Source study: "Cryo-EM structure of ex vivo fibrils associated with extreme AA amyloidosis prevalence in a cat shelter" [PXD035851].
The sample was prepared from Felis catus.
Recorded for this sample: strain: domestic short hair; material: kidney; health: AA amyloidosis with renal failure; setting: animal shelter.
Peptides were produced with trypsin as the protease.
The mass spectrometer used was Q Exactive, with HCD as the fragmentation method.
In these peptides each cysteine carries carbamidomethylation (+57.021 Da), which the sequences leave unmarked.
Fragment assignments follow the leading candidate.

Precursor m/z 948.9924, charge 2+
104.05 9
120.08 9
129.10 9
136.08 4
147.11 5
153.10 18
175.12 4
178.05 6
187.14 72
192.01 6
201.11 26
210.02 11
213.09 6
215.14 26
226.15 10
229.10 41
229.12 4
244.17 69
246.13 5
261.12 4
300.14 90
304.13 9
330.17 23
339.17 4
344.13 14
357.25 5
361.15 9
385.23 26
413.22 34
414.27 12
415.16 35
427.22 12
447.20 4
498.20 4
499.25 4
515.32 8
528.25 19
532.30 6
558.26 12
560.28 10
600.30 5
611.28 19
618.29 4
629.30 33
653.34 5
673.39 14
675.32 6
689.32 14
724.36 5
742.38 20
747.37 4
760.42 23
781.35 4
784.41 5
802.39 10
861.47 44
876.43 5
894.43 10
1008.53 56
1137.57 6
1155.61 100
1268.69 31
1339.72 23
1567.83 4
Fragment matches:
M immonium	104.05
F immonium	120.08
y1-H2O+	129.10
y1+	147.11
a2+	187.14
internal-PM-CO	201.11
internal-DP	213.09
b2+	215.14
y2-H2O+	226.15
internal-PM	229.10
internal-LD	229.12
y2+	244.17
internal-PMA	300.14
b3+	330.17
internal-DPM	344.13
y3+	357.25
internal-PMAI	413.22
y4+	414.27
internal-DPMA	415.16
b4+	427.22
y5+	515.32
b5+	558.26
b6-H2O+	611.28
b6+	629.30
y7+	673.39
b7-H2O+	724.36
b7+	742.38
y8+	760.42
y15++	784.41
y9+	861.47
y10+	1008.53
b10+	1137.57
y11+	1155.61
y12+	1268.69
y13+	1339.72
y15+	1567.83
Best match: TLDPMAIFFTSGTTGLPK
Reliability: very high
Elemental formula: C87H137N19O26S
Calculated monoisotopic mass: 1895.9703 Da
Precursor mass error: -0.0 ppm
Explained intensity: 81%
Bond coverage: 15 of 17
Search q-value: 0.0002
Source protein: medium-chain acyl-CoA ligase (ACSM1, A0ABI7Z394)
Protein positions: 217-234
Species: Felis catus
Measured neutral mass: 1895.970 Da
Residues whose order the peaks leave open: T1-L2, G12-T13